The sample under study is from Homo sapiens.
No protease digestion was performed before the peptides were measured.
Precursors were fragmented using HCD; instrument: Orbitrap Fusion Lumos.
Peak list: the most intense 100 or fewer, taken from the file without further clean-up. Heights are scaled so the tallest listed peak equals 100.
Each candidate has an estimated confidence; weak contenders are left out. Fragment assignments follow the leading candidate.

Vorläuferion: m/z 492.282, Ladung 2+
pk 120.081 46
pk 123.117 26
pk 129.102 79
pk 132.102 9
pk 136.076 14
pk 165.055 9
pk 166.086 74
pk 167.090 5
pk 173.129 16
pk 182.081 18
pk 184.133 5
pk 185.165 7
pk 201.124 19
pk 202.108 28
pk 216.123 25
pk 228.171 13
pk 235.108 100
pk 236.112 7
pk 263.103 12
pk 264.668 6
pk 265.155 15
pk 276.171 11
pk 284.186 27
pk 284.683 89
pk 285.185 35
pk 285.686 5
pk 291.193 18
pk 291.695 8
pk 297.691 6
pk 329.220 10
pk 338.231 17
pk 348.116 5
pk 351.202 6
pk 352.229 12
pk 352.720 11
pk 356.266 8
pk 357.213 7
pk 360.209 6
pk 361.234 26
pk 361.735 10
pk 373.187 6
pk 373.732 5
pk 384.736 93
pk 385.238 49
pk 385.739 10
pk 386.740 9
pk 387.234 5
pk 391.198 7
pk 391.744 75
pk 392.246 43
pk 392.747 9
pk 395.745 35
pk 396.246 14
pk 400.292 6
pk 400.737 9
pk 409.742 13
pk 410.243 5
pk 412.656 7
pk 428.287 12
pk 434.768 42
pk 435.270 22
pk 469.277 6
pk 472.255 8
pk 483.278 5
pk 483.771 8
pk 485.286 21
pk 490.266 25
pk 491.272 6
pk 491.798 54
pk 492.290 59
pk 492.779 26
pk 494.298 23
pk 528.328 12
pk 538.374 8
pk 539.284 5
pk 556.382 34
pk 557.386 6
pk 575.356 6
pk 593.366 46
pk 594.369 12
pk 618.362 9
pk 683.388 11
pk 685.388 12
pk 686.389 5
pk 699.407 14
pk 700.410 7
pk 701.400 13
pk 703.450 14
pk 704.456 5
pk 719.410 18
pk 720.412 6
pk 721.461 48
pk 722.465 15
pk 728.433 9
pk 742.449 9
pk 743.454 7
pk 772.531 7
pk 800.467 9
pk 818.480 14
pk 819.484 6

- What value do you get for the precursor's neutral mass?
  Multiplying (m/z − 1.00728) by 2 gives a neutral mass of 982.549 Da.

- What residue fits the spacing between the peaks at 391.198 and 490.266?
  Observed 99.068, residue mass 99.068, matched to valine (V).

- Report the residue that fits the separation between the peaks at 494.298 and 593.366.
  The gap comes to 99.068. The residue that fits is valine (V), residue mass 99.068.

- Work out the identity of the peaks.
  235.108: a2, 166.086: y1, 721.461: y6, 593.366: y5, 120.081: F immonium, 434.768: y7 2+, 361.234: y6 2+, 490.266: b4, 494.298: y4, 435.270: y7 2+ isotope, 719.410: b6, 722.465: y6 isotope, 265.155: y2, 703.450: y6-H2O, 818.480: b7, 409.742: b7 2+, 701.400: b6-H2O, 594.369: y5 isotope, 263.103: b2, 352.229: y6-H2O 2+, 428.287: int. VKTV, 352.720: y6-NH3 2+, 361.735: y6 2+ isotope, 329.220: int. VKT, 618.362: b5, 400.737: b7-H2O 2+, 800.467: b7-H2O, 356.266: int. KVK, 472.255: b4-H2O, 483.771: p-NH3 2+, 236.112: a2 isotope, 391.198: b3, 720.412: b6 isotope, 360.209: b6 2+, 575.356: y5-H2O, 819.484: b7 isotope, 373.187: b3-H2O, 491.272: b4 isotope, 351.202: b6-H2O 2+, 704.456: y6-H2O isotope, 483.278: p-H2O 2+, 410.243: b7 2+ isotope, 167.090: y1 isotope

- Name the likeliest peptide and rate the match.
  - DFKVKTVF, 99%